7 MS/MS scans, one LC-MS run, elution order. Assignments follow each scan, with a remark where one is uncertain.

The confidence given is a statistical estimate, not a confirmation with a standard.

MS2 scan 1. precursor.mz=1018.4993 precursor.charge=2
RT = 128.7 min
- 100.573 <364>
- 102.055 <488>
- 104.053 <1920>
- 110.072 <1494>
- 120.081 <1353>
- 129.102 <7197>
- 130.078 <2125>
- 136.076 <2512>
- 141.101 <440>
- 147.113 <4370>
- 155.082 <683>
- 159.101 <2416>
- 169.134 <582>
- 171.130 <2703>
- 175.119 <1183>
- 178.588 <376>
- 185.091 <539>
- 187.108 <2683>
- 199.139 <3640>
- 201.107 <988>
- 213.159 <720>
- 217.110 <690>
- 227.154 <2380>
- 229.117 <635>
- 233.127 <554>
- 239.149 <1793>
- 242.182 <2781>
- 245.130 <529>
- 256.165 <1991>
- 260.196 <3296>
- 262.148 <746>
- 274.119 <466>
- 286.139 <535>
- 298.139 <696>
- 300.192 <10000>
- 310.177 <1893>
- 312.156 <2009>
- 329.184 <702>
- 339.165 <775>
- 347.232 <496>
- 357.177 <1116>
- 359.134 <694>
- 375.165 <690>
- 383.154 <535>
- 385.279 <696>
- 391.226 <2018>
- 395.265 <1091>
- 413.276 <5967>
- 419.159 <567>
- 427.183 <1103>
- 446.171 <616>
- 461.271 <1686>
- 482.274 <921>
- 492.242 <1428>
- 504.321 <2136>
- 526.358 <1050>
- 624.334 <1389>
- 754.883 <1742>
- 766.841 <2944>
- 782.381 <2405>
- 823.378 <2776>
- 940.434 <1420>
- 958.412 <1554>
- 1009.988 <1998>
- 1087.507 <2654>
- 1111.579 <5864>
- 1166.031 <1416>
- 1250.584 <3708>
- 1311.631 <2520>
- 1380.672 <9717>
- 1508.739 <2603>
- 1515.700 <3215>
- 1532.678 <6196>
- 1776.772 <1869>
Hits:
#1 TPTGYGFAEPYNLYNSLK with an M+1 precursor, probability 0.90
Explained intensity: 21% | Bonds covered: 7 of 17 | Order taken from the database: T1-G4, Y5-E9, P10-L13
Matched peaks: 102.055: immonium E; 120.081: immonium F; 129.102: y1-H2O; 136.076: immonium Y; 147.113: y1; 260.196: y2; 329.184: a4; 339.165: b4-H2O; 347.232: y3; 357.177: b4; 461.271: y4; 624.334: y5; 1111.579: y9

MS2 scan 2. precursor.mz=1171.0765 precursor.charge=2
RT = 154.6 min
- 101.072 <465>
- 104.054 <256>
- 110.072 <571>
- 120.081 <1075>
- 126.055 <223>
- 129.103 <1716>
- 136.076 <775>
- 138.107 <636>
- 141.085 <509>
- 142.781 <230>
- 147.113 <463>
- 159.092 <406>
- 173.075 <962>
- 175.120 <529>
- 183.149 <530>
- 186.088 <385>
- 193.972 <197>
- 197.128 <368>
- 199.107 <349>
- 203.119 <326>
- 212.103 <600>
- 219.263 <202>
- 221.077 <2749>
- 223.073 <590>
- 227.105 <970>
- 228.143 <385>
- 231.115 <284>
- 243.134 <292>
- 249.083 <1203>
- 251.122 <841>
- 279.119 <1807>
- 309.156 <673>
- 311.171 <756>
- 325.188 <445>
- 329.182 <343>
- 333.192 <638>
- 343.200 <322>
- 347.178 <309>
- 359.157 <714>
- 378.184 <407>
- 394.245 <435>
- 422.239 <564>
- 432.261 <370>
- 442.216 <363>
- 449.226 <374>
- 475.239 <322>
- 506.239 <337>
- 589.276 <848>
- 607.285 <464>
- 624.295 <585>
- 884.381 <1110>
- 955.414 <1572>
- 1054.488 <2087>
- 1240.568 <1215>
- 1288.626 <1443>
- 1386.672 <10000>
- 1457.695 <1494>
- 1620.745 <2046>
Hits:
#1 FMVQTIYAPPNISDMEAVWK with an M+1 precursor, probability 0.99
Explained intensity: 56% | Bonds covered: 10 of 19 | Order taken from the database: F1-M2, P9-A17
Matched peaks: 101.072: immonium Q; 104.054: immonium M; 120.081: immonium F; 129.103: y1-H2O; 136.076: immonium Y; 147.113: y1; 159.092: immonium W; 212.103: internal PN; 231.115: internal MV; 251.122: a2; 279.119: b2; 309.156: internal PPN; 311.171: internal VQT-H2O; 325.188: internal PNI; 329.182: internal VQT; 333.192: y2; 378.184: b3; 422.239: internal PPNI; 432.261: y3; 506.239: b4; 589.276: b5-H2O; 607.285: b5; 624.295: internal PPNISD; 1386.672: y12; 1457.695: y13; 1620.745: y14

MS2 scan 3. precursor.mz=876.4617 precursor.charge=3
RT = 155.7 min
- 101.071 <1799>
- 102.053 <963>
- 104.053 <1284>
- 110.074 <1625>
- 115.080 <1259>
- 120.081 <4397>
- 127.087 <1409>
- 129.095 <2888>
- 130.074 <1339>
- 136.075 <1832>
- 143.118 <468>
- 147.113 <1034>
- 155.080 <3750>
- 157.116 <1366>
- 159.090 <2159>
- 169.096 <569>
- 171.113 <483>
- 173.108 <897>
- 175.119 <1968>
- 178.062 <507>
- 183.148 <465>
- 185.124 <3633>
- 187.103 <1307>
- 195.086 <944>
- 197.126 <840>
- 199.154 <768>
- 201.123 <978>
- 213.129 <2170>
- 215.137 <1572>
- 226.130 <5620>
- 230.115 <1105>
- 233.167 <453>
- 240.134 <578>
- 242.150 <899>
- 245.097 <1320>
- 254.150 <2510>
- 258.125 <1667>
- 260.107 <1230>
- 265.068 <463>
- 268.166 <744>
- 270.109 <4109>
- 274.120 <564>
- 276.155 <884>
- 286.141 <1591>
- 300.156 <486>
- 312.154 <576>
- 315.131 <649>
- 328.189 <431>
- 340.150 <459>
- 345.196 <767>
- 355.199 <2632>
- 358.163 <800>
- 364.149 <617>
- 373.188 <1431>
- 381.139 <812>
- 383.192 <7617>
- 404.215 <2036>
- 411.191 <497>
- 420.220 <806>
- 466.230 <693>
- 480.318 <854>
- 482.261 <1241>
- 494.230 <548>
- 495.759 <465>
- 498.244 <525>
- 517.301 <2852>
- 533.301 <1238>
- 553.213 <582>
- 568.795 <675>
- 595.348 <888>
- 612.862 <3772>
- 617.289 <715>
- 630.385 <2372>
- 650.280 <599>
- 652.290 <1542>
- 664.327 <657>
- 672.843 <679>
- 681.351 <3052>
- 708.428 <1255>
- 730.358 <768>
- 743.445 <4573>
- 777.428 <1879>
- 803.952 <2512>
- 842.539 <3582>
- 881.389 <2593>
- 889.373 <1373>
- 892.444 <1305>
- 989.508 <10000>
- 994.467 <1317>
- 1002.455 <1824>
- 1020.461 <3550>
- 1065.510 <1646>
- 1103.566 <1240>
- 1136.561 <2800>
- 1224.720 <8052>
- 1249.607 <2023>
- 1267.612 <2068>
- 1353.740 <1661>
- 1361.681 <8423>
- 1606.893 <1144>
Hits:
#1 ITFSGEADQAPGVEPGDIVLLLQEK with an M+1 precursor, probability 0.90
Explained intensity: 36% | Bonds covered: 10 of 24 | Order taken from the database: I1-T2, F3-A10, P11-V13, P15-I18, V19-L20
Matched peaks: 101.071: immonium Q; 102.053: immonium E; 120.081: immonium F; 147.113: y1; 197.126: b2-H2O; 215.137: b2; 254.150: internal PGV; 270.109: internal PGD; 276.155: y2; 286.141: internal GVE; 315.131: internal ADQ; 328.189: internal DIV; 383.192: internal PGVE; 404.215: y3; 482.261: internal PGDIV; 517.301: y4; 595.348: internal PGDIVL; 612.862: y11++; 617.289: b6-H2O; 630.385: y5; 803.952: y15++; 842.539: y7; 1002.455: b10-H2O; 1020.461: b10; 1224.720: y11; 1353.740: y12; 1606.893: y15

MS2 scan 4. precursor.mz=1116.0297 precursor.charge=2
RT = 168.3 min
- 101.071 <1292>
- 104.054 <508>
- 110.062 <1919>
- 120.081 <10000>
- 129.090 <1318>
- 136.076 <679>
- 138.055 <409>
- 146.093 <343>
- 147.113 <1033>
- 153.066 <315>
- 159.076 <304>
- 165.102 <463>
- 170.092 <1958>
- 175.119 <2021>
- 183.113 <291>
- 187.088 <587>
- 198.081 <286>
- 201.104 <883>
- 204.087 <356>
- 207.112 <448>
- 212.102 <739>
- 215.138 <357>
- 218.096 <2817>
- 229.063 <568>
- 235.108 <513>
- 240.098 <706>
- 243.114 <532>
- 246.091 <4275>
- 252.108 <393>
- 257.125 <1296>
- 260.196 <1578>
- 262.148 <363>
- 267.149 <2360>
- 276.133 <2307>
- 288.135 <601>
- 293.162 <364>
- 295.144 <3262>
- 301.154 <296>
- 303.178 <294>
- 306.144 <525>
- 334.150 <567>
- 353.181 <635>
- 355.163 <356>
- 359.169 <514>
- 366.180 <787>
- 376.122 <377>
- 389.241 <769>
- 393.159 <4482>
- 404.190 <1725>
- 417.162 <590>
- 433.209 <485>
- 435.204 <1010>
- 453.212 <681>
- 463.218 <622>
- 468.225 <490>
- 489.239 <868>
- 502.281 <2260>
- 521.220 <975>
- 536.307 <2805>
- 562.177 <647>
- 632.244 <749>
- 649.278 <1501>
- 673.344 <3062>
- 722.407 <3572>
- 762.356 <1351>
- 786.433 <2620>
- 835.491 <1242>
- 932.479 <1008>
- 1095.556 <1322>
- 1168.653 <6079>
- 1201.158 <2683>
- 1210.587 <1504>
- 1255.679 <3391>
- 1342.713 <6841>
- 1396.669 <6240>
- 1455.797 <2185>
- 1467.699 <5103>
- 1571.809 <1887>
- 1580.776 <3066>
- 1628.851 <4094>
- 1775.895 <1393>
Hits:
#1 NMFQQLAGEDMEISVFELK with an M+2 precursor, probability 0.99
Explained intensity: 47% | Bonds covered: 14 of 18 | Order taken from the database: N1-M2, G8-E9, M11-E12, S14-V15
Matched peaks: 101.071: immonium Q; 104.054: immonium M; 120.081: immonium F; 147.113: y1; 218.096: a2; 229.063: b2-NH3; 246.091: b2; 257.125: internal QQ; 260.196: y2; 276.133: internal FQ; 389.241: y3; 393.159: b3; 404.190: internal FQQ; 463.218: internal SVFE; 521.220: b4; 536.307: y4; 632.244: b5-NH3; 649.278: b5; 722.407: y6; 762.356: b6; 835.491: y7; 1095.556: y9; 1210.587: y10; 1396.669: y12; 1467.699: y13; 1580.776: y14

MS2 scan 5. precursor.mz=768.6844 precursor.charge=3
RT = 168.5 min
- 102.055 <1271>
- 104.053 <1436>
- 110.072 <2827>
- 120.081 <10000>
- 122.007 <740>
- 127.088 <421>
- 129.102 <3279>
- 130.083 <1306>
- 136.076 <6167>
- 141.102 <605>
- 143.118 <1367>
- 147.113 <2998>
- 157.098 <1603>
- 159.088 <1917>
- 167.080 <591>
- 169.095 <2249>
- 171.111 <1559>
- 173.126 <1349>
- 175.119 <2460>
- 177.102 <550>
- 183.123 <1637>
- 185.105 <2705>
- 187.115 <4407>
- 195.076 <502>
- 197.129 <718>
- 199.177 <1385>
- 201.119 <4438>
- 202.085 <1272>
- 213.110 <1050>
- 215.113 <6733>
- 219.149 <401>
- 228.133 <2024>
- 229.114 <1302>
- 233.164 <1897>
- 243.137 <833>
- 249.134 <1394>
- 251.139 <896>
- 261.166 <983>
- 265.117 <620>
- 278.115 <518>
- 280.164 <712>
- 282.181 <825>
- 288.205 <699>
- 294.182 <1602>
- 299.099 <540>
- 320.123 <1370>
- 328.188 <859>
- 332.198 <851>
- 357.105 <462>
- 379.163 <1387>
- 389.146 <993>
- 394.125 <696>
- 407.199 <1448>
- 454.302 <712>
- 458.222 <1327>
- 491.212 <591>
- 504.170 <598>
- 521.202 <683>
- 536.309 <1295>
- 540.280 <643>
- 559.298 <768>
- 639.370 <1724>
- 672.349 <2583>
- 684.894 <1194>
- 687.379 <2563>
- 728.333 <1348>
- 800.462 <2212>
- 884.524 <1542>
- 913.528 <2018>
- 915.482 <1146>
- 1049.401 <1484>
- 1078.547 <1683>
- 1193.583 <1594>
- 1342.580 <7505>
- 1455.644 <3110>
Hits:
#1 VDLNSN[Deamidated]GFIC[Methylthio]DYELHELFK with an M+1 precursor, probability 0.75
#2 VDLN[Deamidated]SNGFIC[Methylthio]DYELHELFK with an M+1 precursor, probability 0.10
Matched peaks, assuming the first: 102.055: immonium E; 110.072: immonium H; 120.081: immonium F; 129.102: y1-H2O; 136.076: immonium Y; 147.113: y1; 294.182: y2; 320.123: internal N[Deamidated]GF; 328.188: b3; 536.309: y4; 728.333: y11++; 915.482: y7; 1078.547: y8; 1193.583: y9; 1342.580: y10; 1455.644: y11

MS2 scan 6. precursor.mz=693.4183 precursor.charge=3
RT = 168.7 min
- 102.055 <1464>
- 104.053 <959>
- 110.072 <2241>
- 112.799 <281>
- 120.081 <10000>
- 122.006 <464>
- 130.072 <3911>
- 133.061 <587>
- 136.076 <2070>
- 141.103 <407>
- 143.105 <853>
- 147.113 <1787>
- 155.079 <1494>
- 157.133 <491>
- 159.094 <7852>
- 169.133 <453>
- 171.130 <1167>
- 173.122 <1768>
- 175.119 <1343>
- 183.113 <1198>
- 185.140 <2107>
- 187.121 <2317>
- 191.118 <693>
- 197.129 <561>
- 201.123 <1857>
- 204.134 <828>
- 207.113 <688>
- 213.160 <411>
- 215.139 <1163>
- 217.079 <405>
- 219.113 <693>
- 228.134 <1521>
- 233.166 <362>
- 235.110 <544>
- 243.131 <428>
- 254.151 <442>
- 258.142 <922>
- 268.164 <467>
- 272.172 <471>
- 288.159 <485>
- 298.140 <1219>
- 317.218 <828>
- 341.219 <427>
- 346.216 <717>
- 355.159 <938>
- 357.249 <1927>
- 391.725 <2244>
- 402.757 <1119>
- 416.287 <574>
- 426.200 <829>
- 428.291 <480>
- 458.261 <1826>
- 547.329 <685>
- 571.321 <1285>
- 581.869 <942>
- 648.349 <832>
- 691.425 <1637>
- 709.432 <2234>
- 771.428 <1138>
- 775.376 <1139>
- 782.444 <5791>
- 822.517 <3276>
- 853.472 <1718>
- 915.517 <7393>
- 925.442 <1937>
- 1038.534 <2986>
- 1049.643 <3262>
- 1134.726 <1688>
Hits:
#1 RVPVLGSLLNLPGISSLVDK with an M+1 precursor, probability 0.80
Matched peaks: 120.081: b2-NH3++; 147.113: y1; 268.164: internal LPG; 341.219: internal LLN; 346.216: b7-H2O++; 402.757: b8-H2O++; 458.261: y9++; 581.869: b11++; 648.349: y6; 691.425: b7-H2O; 709.432: b7; 822.517: b8; 915.517: y9; 1049.643: b10

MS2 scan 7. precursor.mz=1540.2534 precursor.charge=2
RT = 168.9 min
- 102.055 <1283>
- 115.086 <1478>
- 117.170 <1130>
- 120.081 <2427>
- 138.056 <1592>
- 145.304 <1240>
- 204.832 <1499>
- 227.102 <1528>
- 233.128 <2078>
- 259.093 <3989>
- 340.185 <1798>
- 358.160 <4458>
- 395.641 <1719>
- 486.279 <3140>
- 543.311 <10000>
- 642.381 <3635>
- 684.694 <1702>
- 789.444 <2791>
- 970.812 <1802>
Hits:
#1 EEVFPYPEISNEELQEINQFVGPIEK with an M+2 precursor, probability 0.50
Matched peaks: 102.055: a1; 120.081: immonium F; 227.102: internal PE; 259.093: b2; 340.185: internal PEI; 358.160: b3; 543.311: y5; 642.381: y6; 789.444: y7

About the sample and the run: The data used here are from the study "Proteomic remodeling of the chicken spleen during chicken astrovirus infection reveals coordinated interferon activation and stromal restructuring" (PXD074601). The sample under study is from Gallus gallus. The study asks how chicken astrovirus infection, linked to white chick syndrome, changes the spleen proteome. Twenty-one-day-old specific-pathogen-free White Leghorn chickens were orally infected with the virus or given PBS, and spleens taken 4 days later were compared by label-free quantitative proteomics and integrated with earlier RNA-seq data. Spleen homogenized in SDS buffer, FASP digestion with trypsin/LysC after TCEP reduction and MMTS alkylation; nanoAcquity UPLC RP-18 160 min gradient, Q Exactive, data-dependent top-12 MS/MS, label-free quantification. Recorded for this sample: strain: specific-pathogen-free White Leghorn; material: spleen; time: 4 days post-infection. enzyme=trypsin. The instrument in this experiment was Q Exactive.